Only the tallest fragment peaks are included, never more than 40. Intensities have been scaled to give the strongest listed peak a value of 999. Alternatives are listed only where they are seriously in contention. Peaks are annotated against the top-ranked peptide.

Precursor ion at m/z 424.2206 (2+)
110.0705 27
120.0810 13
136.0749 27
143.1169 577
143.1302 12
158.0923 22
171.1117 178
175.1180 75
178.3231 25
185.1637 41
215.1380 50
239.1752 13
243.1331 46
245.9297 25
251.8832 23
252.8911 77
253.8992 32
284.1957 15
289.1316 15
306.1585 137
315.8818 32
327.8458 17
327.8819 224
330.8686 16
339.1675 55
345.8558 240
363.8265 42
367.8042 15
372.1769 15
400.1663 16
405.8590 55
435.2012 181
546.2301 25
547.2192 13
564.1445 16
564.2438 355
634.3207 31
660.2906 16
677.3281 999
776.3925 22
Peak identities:
143.1169,a2
158.0923,y1-17
171.1117,b2
175.1180,y1
215.1380,int. LE-28
243.1331,int. LE
284.1957,b3
289.1316,y2-17
306.1585,y2
339.1675,y5(2+)
372.1769,int. LEE
435.2012,y3
546.2301,y4-18
547.2192,y4-17
564.2438,y4
677.3281,y5
776.3925,y6
Suggested sequence: AVLEEMR
Match confidence: 99%
Other candidates: -
Chemical formula: C35H62N10O12S | Bond coverage: 6 of 6 | From protein: BY PROTMAP: gi|472581449|gb|EMS19183.1| 40S ribosomal protein s19 [Rhodosporidium toruloides NP11] gi|647397100|emb|CDR39868.1| RHTO0S04e11188g1_1 [Rhodosporidium toruloides] (FGENESH: predicted gene_8.452, A0A0K3CNI1) | Precursor neutral mass: 846.427 Da | Specificity: one end was not made by the enzyme | Order not fixed by the main ion series: none

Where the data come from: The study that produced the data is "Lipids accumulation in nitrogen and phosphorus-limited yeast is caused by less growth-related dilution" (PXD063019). Organisms in this study: Yarrowia lipolytica and Rhodotorula toruloides. Conditions of this sample: strain: IFO0880; material: cells; method: label-free data-dependent acquisition, Orbitrap Fusion Lumos. The protein sample was treated with trypsin for digestion. The fragmentation method was HCD.